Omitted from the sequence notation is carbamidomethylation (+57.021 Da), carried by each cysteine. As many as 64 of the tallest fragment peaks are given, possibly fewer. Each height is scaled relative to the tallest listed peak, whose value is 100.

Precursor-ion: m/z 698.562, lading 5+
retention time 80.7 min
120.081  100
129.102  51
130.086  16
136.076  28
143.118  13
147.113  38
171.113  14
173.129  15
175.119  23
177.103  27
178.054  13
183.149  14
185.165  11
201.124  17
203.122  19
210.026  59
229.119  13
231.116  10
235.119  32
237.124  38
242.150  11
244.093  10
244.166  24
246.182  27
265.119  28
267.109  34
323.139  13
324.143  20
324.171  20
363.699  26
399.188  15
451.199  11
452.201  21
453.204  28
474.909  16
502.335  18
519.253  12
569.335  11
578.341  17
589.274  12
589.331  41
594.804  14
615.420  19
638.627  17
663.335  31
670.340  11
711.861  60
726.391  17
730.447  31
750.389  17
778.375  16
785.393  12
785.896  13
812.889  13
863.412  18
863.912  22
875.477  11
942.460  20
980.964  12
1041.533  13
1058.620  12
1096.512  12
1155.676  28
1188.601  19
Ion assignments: 175.119: y1; 502.335: y4; 615.420: y5; 730.447: y6; 1058.620: y10; 1155.676: y11; 578.341: y11++; 267.109: b2; 670.340: b11++; 778.375: b13++; 519.253: b13+++; 569.335: y11-H2O++; 711.861: b12-H2O++; 812.889: b14-H2O++; 863.412: b15-H2O++; 120.081: immonium F; 863.912: b15-H2O++ M+1
Suggested sequence: HEPCRPLHQLATDSTFSLDQPGGTLDLTLIR
Certainty: 0.90
Mods: only the fixed ones; Elemental formula: C151H242N44O49S; Calculated monoisotopic mass: 3487.7518 Da; Explained intensity: 32%; Bonds covered: 9 of 30; Protein match: Transcription intermediary factor 1-beta (TRIM28, Q13263); Stretches of unproven order: H1-E2, P3-A11, T12-D13, S14-Q20, G22-L25, T28-I30

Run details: The sample comes from Homo sapiens. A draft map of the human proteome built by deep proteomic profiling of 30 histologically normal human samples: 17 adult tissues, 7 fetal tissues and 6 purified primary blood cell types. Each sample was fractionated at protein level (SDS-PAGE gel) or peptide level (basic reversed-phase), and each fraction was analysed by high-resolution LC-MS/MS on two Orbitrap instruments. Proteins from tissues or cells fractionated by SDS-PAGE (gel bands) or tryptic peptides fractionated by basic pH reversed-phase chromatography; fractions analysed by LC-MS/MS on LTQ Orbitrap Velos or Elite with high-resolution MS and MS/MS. The fragmentation method was HCD.